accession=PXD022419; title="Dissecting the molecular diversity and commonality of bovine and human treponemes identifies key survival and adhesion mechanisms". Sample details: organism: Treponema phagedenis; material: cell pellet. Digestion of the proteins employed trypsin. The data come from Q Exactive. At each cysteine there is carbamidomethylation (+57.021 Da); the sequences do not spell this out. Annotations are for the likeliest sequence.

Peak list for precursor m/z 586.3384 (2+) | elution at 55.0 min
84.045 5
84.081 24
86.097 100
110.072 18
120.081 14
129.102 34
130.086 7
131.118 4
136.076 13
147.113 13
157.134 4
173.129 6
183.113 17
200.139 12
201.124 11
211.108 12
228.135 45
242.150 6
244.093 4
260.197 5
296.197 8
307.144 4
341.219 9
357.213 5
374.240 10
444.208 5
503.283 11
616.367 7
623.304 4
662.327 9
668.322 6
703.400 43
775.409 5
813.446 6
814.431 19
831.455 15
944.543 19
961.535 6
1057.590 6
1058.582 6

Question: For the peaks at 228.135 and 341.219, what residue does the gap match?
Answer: The step is 113.084; leucine or isoleucine (L/I) has residue mass 113.084 and matches it.

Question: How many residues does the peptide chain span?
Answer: It has 10 residues.

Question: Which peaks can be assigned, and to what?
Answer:
147.113	y1 +K
260.197	y2 +L
374.240	y3 +N
503.283	y4 +E
616.367	y5 +L
703.400	y6 +S
831.455	y7 +Q
944.543	y8 +L
1058.582	y9 +N
228.135	b2 +LN
341.219	b3 +L
129.102	y1-H2O
130.086	y1-NH3
357.213	y3-NH3
813.446	y7-H2O
814.431	y7-NH3
211.108	b2-NH3
200.139	a2
173.129	internal-SL-CO
183.113	internal-SL-H2O
201.124	internal-SL
242.150	internal-LQ
244.093	internal-EN
444.208	internal-SLEN
84.045	Imm-E-H2O
84.081	Imm-K-NH3
86.097	Imm-L/I

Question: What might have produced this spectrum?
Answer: LNLQSLENLK (confident, 99%)

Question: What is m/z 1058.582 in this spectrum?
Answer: At m/z 1058.582: y9, corresponding to the last 9 residues (NLQSLENLK), charge 1+.

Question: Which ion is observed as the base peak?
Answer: m/z 86.097 corresponds to Imm-L/I, i.e. the immonium ion of leucine or isoleucine.

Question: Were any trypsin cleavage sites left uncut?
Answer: No.

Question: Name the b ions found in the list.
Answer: b2 and b3.